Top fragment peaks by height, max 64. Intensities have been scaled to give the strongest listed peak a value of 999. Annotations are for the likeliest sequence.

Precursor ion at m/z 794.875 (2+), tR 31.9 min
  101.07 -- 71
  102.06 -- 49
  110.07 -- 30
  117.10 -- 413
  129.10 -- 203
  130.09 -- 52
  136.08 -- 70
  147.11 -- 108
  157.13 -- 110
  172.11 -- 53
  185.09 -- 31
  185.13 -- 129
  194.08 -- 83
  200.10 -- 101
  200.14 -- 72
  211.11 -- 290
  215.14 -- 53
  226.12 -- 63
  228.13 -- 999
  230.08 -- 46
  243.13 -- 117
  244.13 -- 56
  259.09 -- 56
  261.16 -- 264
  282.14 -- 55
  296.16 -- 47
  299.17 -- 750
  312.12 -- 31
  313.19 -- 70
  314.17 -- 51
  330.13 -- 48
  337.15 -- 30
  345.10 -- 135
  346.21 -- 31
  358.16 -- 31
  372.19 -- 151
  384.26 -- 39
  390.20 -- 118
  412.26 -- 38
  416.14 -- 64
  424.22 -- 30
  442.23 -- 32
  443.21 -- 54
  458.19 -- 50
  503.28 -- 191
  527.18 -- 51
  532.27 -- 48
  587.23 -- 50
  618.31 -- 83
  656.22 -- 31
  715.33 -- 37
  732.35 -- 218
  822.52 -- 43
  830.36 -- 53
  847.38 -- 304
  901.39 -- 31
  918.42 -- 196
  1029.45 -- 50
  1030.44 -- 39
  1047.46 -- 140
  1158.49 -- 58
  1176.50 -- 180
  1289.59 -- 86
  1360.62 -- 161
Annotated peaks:
mz,ion
228.13,b2+
299.17,b3+
847.38,y7+
211.11,b2-NH3+
261.16,y2+
732.35,y6+
129.10,y1-H2O+
918.42,y8+
503.28,y4+
1176.50,y10+
1360.62,y12+
372.19,y3-H2O+
1047.46,y9+
345.10,internal N[+0.9840]ND
185.13,internal AL
390.20,y3+
243.13,internal LE
157.13,internal AL-CO
147.11,y1+
200.10,internal QA
1289.59,y11+
618.31,y5+
200.14,a2+
101.07,imm. Q
313.19,internal QAL
416.14,internal AN[+0.9840]ND
1158.49,y10-H2O+
244.13,y2-NH3+
259.09,internal EE
282.14,b3-NH3+
443.21,internal ALEE
830.36,y7-NH3+
172.11,internal QA-CO
215.14,internal LE-CO
130.09,y1-NH3+
314.17,internal ALE
458.19,internal N[+0.9840]NDL
1029.45,y9-H2O+
102.06,imm. E
330.13,internal EEA
296.16,internal ALE-H2O
230.08,internal N[+0.9840]N
1030.44,y9-NH3+
384.26,a4+
412.26,b4+
715.33,y6-NH3+
442.23,internal QALE
312.12,internal EEA-H2O
358.16,internal DLE
901.39,y8-NH3+
Candidates, best first:
* VQALEEAN[+0.9840]NDLENK selected as M+1 - 0.90
Formula: C65H106N18O28; Calculated mass: 1586.7424 Da; Explained intensity: 86%; Cleavages seen: 12 of 13; From protein: Keratin, type I cytoskeletal 9 (KRT9, P35527); Location: 171-184; Protein's organism: Homo sapiens; Order not fixed by the main ion series: V1-Q2

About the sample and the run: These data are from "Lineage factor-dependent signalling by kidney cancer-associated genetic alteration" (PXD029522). Species: Homo sapiens. The sample: material: cells; health: clear cell renal cell carcinoma; treatment: rabbit IgG control pull-down. The protein sample was treated with trypsin for digestion. Run on Q Exactive, fragmented with HCD.